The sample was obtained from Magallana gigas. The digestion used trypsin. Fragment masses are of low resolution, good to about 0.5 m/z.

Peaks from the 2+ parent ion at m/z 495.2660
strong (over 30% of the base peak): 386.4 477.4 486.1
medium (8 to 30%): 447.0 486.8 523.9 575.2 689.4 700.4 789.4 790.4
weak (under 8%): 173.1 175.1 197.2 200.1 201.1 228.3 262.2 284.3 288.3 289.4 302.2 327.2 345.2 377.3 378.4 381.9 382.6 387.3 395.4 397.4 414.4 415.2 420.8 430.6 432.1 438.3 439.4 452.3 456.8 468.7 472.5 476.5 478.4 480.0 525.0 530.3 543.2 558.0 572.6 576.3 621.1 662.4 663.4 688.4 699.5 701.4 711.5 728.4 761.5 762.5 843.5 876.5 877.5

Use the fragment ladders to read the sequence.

Given a precursor m/z of 495.2660 and a charge of 2+, the neutral mass equals 988.517 Da.

y ions: C-terminus first, starting mass water plus a proton (19.018):
y2 262.2: +243.2 = possibly D + K/Q, or E + N, or G + W, or R + S
y ion 575.2: +313.0 = an unassigned stretch
y ion 688.4: +113.2 = L/I
y ion 789.4: +101.0 = T
y ion 876.5: +87.1 = S
End of the y ladder to MH+: 113.0 = L/I

b ions: N-terminus first, starting mass one proton (1.007):
b2 201.1: +200.1 = possibly A + E, or L/I + S, or T + V
b3 302.2: +101.1 = T
b5 543.2: +241.0 = possibly K/Q + L/I
b7 728.4: +185.2 = possibly A + N, or G + K/Q
b8 843.5: +115.1 = D
End of the b ladder to MH+ - H2O: 128.0 = K/Q

Joining the ladders at b 543.2 and y 575.2: 127.9 = K/Q

These singly charged ions give only part of the sequence: LSTL(K/Q)[185.2]D(K/Q). L = Leu or Ile.

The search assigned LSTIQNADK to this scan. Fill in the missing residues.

Gap 185.2 -> NA (185.080)
Calculated mass 988.519 Da; observed 988.517 Da.

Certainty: very high
Matched peaks:
* 201.1 = b2
* 262.2 = y2
* 302.2 = b3
* 386.4 = y7-H2O^2+
* 486.1 = prec-H2O^2+
* 543.2 = b5
* 575.2 = y5
* 576.3 = y5 M+1
* 688.4 = y6
* 700.4 = a7
* 728.4 = b7
* 789.4 = y7
* 790.4 = y7 M+1
* 843.5 = b8
* 876.5 = y8
* 877.5 = y8 M+1